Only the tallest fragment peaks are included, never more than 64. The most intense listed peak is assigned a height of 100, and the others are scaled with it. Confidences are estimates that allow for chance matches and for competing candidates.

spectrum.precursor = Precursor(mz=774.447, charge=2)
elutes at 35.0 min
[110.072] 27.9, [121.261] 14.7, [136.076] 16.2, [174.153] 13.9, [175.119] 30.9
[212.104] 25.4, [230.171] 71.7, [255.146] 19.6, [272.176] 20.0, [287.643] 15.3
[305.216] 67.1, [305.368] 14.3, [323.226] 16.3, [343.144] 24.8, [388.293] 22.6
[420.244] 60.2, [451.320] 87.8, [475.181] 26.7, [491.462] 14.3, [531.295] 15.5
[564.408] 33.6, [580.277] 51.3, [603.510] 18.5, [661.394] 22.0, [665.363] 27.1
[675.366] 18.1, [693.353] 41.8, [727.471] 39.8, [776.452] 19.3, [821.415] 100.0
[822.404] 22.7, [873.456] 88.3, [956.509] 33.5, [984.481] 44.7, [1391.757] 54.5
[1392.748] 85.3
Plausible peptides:
1. [TMTpro]-DC[Carbamidomethyl]IQYIK[TMTpro] (90%)
2. [TMTpro]-DC[Carbamidomethyl]LQYLK[TMTpro] (5%)
Share of listed intensity explained: 44%
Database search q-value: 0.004
Precursor neutral mass: 1546.879 Da
Order not shown by the fragments: none
Marked peaks, taking the likeliest candidate:
136.08 imm Y
305.22 tag ion
420.24 b1+
451.32 y1+
564.41 y2+
580.28 b2+
665.36 a3+
693.35 b3+
727.47 y3+
821.42 b4+
984.48 b5+

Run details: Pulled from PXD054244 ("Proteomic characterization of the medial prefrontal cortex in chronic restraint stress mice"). The origin of the sample is Mus musculus. Experimental condition: material: medial prefrontal cortex. The protein sample was treated with trypsin for digestion. Data acquired on Orbitrap Fusion Lumos.